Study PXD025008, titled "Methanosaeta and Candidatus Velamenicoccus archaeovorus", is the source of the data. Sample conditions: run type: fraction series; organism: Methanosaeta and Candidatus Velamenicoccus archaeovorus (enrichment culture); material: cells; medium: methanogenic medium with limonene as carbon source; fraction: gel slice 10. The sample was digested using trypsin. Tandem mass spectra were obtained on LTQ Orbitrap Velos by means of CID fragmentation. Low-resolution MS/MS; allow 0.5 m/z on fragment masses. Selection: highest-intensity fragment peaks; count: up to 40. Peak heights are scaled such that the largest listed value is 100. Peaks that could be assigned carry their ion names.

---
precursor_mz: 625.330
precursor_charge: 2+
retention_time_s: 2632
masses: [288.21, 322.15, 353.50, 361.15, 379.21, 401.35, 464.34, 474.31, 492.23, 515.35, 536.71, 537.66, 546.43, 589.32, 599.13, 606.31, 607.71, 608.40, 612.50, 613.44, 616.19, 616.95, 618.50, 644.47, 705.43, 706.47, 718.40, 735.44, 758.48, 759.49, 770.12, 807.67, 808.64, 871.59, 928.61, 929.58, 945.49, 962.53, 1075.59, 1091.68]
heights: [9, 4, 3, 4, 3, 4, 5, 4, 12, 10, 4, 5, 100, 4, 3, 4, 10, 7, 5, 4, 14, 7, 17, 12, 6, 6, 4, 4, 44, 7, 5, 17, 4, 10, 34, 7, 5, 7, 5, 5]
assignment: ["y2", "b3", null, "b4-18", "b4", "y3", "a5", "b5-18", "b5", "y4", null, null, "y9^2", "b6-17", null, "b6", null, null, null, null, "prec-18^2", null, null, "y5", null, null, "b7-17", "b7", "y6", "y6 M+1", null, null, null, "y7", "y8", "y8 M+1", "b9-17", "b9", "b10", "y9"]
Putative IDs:
1. SAYGLNENILR (0.99)
Modified residues: none | Molecular formula: C54H88N16O18 | Calculated mass: 1248.6463 Da | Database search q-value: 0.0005